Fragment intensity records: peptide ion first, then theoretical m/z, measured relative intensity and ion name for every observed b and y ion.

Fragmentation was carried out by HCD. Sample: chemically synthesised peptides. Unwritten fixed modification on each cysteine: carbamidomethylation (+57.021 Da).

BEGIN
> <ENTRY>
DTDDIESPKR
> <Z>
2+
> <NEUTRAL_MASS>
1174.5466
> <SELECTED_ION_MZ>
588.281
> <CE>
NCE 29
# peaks
• 175.119 [16] y1+
• 217.082 [32] b2+
• 332.109 [16] b3+
• 365.216 [5] y6++
• 400.267 [17] y3+
• 422.730 [13] y7++
• 447.136 [50] b4+
• 480.243 [25] y8++
• 487.299 [42] y4+
• 530.767 [37] y9++
• 560.220 [8] b5+
• 616.341 [100] y5+
• 689.262 [5] b6+
• 729.425 [41] y6+
• 844.452 [27] y7+
• 959.479 [61] y8+
END

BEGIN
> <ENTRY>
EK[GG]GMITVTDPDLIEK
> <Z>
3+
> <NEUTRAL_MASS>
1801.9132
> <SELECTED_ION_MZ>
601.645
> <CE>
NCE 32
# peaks
• 147.113 [9] y1+
• 276.155 [7] y2+
• 357.705 [25] y6++
• 372.188 [6] b2+
• 389.239 [12] y3+
• 502.324 [11] y4+
• 560.250 [6] b4+
• 617.350 [6] y5+
• 673.334 [14] b5+
• 714.403 [100] y6+
• 774.381 [24] b6+
• 829.430 [27] y7+
• 837.443 [2] y14++
• 873.450 [7] b7+
• 930.478 [49] y8+
• 1029.546 [9] y9+
• 1130.594 [3] y10+
END

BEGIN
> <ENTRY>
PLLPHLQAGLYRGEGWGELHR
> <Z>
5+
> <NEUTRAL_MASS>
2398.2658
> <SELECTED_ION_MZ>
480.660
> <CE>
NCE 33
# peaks
• 156.593 [21] y2++
• 175.119 [75] y1+
• 211.144 [63] b2+
• 213.135 [32] y3++
• 277.656 [3] y4++
• 279.674 [41] b5++
• 306.167 [22] y5++
• 312.178 [92] y2+
• 324.228 [21] b3+
• 336.216 [3] b6++
• 400.245 [12] b7++
• 421.281 [13] b4+
• 425.262 [100] y3+
• 435.763 [3] b8++
• 534.963 [5] b15+++
• 554.305 [34] y4+
• 558.340 [24] b5+
• 611.326 [95] y5+
• 660.338 [22] y17+++
• 680.331 [22] y11++
• 692.689 [15] y18+++
• 736.873 [9] y12++
• 765.384 [39] y13++
• 800.903 [44] y14++
• 854.427 [11] y7+
• 864.932 [36] y15++
• 921.474 [35] y16++
• 923.492 [5] b17++
• 1040.491 [3] y9+
END

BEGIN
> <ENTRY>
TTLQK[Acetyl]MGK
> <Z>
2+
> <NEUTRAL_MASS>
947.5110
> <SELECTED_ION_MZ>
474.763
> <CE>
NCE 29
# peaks
• 147.113 [11] y1+
• 203.103 [37] b2+
• 204.134 [16] y2+
• 335.175 [16] y3+
• 373.715 [19] y6++
• 424.239 [5] y7++
• 444.245 [14] b4+
• 505.280 [38] y4+
• 614.351 [1] b5+
• 633.339 [45] y5+
• 746.423 [100] y6+
• 847.471 [14] y7+
END